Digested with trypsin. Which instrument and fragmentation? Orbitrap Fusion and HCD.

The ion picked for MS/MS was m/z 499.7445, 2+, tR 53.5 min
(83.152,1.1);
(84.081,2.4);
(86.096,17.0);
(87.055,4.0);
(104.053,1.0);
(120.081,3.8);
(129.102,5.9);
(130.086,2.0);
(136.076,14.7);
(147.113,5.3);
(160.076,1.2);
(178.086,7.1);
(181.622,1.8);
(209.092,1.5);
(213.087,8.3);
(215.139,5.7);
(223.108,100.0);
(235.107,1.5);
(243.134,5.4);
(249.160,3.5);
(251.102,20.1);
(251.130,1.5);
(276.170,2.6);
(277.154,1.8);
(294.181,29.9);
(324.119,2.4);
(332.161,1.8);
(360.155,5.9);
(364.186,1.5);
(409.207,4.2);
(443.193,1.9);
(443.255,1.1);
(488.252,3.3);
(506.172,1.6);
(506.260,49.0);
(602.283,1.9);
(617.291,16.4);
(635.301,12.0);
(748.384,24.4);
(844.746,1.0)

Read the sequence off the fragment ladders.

At charge 2+, a precursor m/z of 499.7445 gives a neutral mass of 997.474 Da.

Here is the y series, read from the C-terminus and starting from water plus a proton (19.018):
y1 147.113: +128.095 = K
y2 294.181: +147.068 = F
y3 409.207: +115.026 = D
y4 506.260: +97.053 = P
y5 635.301: +129.041 = E
y6 748.384: +113.083 = L/I
From the end of the y ladder to the whole peptide (MH+): 250.10 = a gap (could be S + Y, in either order)

Reading from the N-terminal end, the b series starts at a proton (1.007):
b2 251.102: +250.095 = a gap (could be C + F, or S + Y, in either order)
b3 364.186: +113.084 = L/I

Combined: [250.095]LEPDFK. These steps give only the mass of each gap. Mass does not tell L from I, so L stands for either.

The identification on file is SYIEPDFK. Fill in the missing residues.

250.095 Da is SY, whose residues add up to 250.095.
Total: 997.476 Da calculated, 997.474 Da from the precursor.

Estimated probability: 0.99
Peak annotations: 147.113 = y1+, 294.181 = y2+, 409.207 = y3+, 506.260 = y4+, 635.301 = y5+, 748.384 = y6+, 251.102 = b2+, 364.186 = b3+, 129.102 = y1-H2O+, 130.086 = y1-NH3+, 276.170 = y2-H2O+, 277.154 = y2-NH3+, 488.252 = y4-H2O+, 617.291 = y5-H2O+, 223.108 = a2+, 213.087 = internal PD, 215.139 = internal IE-CO, 243.134 = internal IE, 360.155 = internal PDF, 84.081 = immonium K-NH3, 86.096 = immonium L/I, 120.081 = immonium F, 136.076 = immonium Y